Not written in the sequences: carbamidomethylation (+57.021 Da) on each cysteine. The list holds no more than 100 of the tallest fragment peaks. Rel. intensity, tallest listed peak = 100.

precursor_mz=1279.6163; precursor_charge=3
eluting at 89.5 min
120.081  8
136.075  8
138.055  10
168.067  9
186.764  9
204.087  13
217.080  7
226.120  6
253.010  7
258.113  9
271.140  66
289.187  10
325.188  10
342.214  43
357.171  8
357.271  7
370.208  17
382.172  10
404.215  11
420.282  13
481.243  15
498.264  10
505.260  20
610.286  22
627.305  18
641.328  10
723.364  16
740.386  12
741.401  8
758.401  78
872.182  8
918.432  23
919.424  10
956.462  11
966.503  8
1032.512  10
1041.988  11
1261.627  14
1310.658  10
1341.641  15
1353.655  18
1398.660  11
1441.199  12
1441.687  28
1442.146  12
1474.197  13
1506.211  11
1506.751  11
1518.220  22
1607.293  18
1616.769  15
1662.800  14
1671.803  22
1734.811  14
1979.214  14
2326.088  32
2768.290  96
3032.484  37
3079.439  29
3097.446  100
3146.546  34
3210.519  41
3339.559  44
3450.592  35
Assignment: VGNVQELSELSEQVLETLHDAM(ox)HETLCPGVTDAAK
Match confidence: highly likely
Lower-ranked matches: nothing close
PTMs: oxidation on M22 | Error: +0.7 ppm | Bonds covered: 16 of 34 | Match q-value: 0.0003 | Source protein: Collagen alpha-3(VI) chain (COL6A3, P12111) | Precursor neutral mass: 3835.827 Da | Order not shown by the fragments: V1-N3, S8-E9, S11-E16, T17-D20, A21-M22, E24-L26, P28-V30, A33-K35
Annotated peaks:
y28 3097.446
y25 2768.290
y8 758.401
b3 271.140
y30 3339.559
a4 342.214
y29 3210.519
y31-NH3 3450.592
y29-CH4SO 3146.546
b27 3079.439
y9 918.432
b6-NH3 610.286
y5 505.260
b6 627.305
b4 370.208
b7-NH3 723.364
b5-NH3 481.243
y15 1616.769
y12 1261.627
y26 2+ 1441.199
b7 740.386
y4 404.215
y19 2+ 1041.988
y13 1398.660
b9 956.462
b5 498.264
y3 289.187
internal SE 217.080

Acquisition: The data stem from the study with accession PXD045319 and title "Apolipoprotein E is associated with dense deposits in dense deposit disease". organism=Homo sapiens. Sample details: material: laser-microdissected glomeruli (FFPE kidney biopsy). The proteins had been digested by trypsin.